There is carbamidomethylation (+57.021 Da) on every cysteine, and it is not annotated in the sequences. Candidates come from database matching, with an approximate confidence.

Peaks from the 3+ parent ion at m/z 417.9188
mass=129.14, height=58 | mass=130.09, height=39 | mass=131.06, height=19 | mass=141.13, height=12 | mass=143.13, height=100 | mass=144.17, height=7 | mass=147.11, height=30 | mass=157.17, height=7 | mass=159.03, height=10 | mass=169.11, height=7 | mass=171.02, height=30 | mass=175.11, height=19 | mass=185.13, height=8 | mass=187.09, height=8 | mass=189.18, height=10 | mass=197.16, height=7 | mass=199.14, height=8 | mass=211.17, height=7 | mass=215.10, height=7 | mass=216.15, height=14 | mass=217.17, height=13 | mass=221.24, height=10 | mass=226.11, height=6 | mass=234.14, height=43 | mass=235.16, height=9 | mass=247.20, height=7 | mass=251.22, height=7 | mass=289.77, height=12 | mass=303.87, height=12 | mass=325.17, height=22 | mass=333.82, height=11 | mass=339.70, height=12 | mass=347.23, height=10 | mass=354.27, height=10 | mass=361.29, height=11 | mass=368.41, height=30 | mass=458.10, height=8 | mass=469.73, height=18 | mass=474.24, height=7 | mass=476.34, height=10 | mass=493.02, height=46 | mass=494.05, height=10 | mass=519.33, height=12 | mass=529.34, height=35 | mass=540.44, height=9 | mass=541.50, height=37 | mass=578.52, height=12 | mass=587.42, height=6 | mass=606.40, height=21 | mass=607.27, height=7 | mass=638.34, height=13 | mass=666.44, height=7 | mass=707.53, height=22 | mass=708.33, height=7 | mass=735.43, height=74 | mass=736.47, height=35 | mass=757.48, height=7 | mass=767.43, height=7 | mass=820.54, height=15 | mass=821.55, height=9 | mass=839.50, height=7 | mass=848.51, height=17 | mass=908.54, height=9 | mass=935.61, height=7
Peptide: AVPARPALELSK
ID confidence: 0.99
Formula: C56H98N16O16
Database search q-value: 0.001
Source protein: GCN5-related N-acetyltransferase (MSMEI_2720, I7FKA4)
Protein positions: 89-100
Order taken from the database: A1-V2, A4-R5, P6-L8
Peaks accounted for:
143.13  a2
129.14  y1-H2O
493.02  y9 2+
234.14  y2
541.50  y10 2+
171.02  b2
147.11  y1
216.15  y2-H2O
361.29  y10 3+
347.23  y3
476.34  y4
757.48  y7

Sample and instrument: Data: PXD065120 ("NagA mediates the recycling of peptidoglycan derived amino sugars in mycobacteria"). Source organism: Mycolicibacterium smegmatis. Proteins were cut into peptides with trypsin. The data come from Orbitrap Fusion. Fragments were measured at unit resolution, so match them within 0.5 m/z.